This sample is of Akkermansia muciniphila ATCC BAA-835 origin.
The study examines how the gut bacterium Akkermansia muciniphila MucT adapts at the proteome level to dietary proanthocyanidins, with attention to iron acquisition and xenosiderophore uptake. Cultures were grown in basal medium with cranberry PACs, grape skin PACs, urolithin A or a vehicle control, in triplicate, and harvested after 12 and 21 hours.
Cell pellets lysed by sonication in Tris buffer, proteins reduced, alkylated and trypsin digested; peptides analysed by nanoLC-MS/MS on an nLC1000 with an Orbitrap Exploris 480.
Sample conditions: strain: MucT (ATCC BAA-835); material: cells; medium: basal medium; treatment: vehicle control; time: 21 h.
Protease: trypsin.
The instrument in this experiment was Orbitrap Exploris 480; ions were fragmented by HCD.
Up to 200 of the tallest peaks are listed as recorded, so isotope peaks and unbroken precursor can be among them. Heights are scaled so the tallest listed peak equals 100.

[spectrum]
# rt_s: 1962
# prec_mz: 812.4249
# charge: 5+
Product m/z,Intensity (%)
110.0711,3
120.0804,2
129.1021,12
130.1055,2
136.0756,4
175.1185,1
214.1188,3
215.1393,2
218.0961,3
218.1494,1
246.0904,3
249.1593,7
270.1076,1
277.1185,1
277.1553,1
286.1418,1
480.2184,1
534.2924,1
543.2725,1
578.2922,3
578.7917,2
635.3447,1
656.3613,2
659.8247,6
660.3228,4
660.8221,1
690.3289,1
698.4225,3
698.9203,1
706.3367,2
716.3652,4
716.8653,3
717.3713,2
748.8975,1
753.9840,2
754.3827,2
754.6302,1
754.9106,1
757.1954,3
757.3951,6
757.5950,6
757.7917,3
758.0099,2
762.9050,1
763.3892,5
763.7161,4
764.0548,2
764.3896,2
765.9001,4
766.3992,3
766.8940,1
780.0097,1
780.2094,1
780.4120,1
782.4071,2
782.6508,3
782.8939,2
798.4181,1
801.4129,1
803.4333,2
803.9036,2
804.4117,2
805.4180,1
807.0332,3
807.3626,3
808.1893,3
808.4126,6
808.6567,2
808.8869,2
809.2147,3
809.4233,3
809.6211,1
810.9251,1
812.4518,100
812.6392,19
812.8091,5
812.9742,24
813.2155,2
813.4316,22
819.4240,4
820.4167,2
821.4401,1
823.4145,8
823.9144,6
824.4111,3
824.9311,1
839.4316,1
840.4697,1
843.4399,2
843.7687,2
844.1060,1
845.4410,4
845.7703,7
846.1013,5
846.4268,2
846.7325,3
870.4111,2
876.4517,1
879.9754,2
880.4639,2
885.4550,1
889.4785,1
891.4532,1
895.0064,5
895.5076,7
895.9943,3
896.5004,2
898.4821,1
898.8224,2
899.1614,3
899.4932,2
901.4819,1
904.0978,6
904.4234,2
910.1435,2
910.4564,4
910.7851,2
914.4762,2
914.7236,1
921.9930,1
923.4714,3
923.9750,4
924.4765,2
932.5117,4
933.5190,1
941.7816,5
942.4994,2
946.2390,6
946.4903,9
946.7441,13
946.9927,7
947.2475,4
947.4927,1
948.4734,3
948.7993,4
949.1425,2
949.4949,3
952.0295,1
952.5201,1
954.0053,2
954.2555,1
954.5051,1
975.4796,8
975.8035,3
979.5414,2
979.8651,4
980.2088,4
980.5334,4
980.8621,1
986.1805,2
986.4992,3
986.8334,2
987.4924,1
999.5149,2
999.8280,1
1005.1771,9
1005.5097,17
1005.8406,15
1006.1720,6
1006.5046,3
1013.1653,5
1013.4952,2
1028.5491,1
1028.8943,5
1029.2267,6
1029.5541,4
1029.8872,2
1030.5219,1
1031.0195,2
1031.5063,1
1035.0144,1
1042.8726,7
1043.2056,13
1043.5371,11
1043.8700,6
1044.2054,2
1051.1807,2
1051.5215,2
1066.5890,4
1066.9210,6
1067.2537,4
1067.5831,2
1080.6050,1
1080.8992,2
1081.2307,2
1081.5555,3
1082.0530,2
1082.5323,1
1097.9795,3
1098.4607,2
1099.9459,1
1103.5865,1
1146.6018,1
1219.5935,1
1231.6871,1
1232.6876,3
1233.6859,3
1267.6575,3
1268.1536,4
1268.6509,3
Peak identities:
m/z 175.1185: y1
m/z 578.2922: y9++
m/z 659.8247: y10++
m/z 716.3652: y11++
m/z 765.9001: y12++
m/z 823.4145: y13++
m/z 923.4714: y15++
m/z 1031.0195: y17++
m/z 1267.6575: y21++
m/z 845.4410: y21+++
m/z 948.4734: y24+++
m/z 1005.1771: y26+++
m/z 1042.8726: y27+++
m/z 757.1954: y33^5
m/z 277.1553: b2
m/z 534.2924: b4
m/z 706.3367: b6
m/z 819.4240: b7
m/z 932.5117: b8
m/z 762.9050: b14++
m/z 843.4399: b23+++
m/z 757.3951: y12-NH3++
m/z 914.4762: y15-H2O++
m/z 801.4129: b7-H2O
m/z 249.1593: a2
m/z 286.1418: internal GDL
m/z 110.0711: Imm-H
m/z 120.0804: Imm-F
m/z 136.0756: Imm-Y
m/z 578.7917: y9++ isotope
m/z 660.3228: y10++ isotope
m/z 660.8221: y10++ 2nd isotope
m/z 716.8653: y11++ isotope
m/z 717.3713: y11++ 2nd isotope
m/z 766.3992: y12++ isotope
m/z 766.8940: y12++ 2nd isotope
m/z 823.9144: y13++ isotope
m/z 824.4111: y13++ 2nd isotope
m/z 843.7687: b23+++ isotope
m/z 844.1060: b23+++ 2nd isotope
m/z 845.7703: y21+++ isotope
m/z 846.1013: y21+++ 2nd isotope
m/z 923.9750: y15++ isotope
m/z 924.4765: y15++ 2nd isotope
m/z 933.5190: b8 isotope
m/z 948.7993: y24+++ isotope
m/z 1005.5097: y26+++ isotope
m/z 1005.8406: y26+++ 2nd isotope
m/z 1006.1720: y26+++ 3rd isotope
m/z 1043.2056: y27+++ isotope
m/z 1043.5371: y27+++ 2nd isotope
m/z 1043.8700: y27+++ 3rd isotope
m/z 1268.1536: y21++ isotope
m/z 1268.6509: y21++ 2nd isotope
Proposed sequence: YIKEGDLILGIDGHPFKTSQSLDVLYGPYQHQNRR, high
Chemical formula: C183H281N51O54 | Theoretical neutral mass: 4057.0810 Da | Intensity explained: 30% | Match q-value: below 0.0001 | From protein: PDZ domain-containing protein (Amuc_2107, B2UPN8)